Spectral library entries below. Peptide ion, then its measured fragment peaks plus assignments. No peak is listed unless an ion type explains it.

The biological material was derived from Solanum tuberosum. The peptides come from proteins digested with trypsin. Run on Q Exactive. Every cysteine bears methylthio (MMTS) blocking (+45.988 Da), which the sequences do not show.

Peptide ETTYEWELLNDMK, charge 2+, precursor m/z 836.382
102.056 15 a1+
104.054 7 imm M
136.077 100 imm Y
159.091 21 imm W
203.103 17 a2+
231.097 10 b2+
314.135 40 b3-H2O+
343.164 13 internal LND
393.179 17 y3+
427.165 8 internal EWE-H2O
429.216 9 internal WEL
445.175 8 internal EWE
456.247 7 internal LLND
477.198 12 b4-H2O+
490.196 8 y4-NH3+
507.224 39 y4+
620.307 29 y5+
733.392 29 y6+
862.434 25 y7+
1048.515 36 y8+
1177.556 17 y9+
Estimated probability: 0.99

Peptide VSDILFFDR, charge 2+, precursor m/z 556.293
120.082 100 imm F
175.118 76 y1+
284.129 31 b3-H2O+
302.135 40 b3+
316.152 17 internal SDI
420.181 13 y3-NH3+
437.213 18 y3+
584.286 59 y4+
697.366 60 y5+
810.449 29 y6+
925.478 31 y7+
1012.511 32 y8+
Estimated probability: 0.99

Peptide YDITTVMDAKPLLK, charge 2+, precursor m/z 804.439
129.102 45 y1-H2O+
136.077 47 imm Y
147.112 22 y1+
200.140 11 internal AK
201.124 22 internal TV
211.143 22 internal PL
215.138 15 internal IT
229.117 8 internal DI
251.103 23 a2+
260.197 22 y2+
279.099 75 b2+
284.163 16 internal TTV-H2O
302.172 6 internal TTV
312.156 11 internal DIT-H2O
318.114 7 internal MDA
324.227 17 internal PLL
330.168 9 internal DIT
373.277 5 y3+
392.183 16 b3+
417.180 5 internal VMDA
452.324 12 y4-H2O+
470.334 100 y4+
475.219 11 b4-H2O+
493.231 11 b4+
576.266 11 b5-H2O+
598.427 12 y5+
608.852 6 y11++
669.465 27 y6+
784.493 24 y7+
915.534 49 y8+
1014.602 24 y9+
1115.650 25 y10+
1216.698 20 y11+
Estimated probability: 0.99